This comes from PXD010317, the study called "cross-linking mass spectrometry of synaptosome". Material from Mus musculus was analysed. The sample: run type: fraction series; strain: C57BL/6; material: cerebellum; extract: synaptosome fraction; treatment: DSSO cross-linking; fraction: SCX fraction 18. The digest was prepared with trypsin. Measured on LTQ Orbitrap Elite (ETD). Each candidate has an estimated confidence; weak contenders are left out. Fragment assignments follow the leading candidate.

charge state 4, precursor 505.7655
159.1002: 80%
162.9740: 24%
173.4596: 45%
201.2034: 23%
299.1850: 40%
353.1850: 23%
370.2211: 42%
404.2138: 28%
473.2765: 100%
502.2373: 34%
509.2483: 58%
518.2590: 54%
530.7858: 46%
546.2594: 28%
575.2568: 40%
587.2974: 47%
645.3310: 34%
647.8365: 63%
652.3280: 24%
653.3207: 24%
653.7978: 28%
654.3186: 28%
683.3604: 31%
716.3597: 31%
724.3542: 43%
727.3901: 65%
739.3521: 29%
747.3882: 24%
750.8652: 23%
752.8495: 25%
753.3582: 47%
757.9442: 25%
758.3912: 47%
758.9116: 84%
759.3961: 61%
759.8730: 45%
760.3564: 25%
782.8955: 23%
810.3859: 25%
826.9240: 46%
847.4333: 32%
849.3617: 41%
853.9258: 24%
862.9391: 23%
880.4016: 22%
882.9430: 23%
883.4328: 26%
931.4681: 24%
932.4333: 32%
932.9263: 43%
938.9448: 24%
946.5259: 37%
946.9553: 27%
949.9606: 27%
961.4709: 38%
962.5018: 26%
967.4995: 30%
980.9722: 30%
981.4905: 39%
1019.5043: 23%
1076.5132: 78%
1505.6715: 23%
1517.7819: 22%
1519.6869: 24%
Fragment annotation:
299.19  z3
370.22  z4
727.39  z8
961.47  z10
1076.51  z11
652.33  z13^2
847.43  z17^2
882.94  z18^2
931.47  z19^2
473.28  c10^2
530.79  c11^2
647.84  c13^2
683.36  c14^2
747.39  c15^2
782.90  c16^2
159.10  c2-H
Best match: AAPAGVHPARDYAAQASAAPK
Chance of being right: 0.99
Could also be: none in contention
Monoisotopic mass: 2019.0286 Da
Mass error: +2.1 ppm
Matched intensity: 31%
Bond coverage: 12 of 20
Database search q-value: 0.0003
Order not fixed by the main ion series: G5-P8, A9-R10, Y12-A13, A19-K21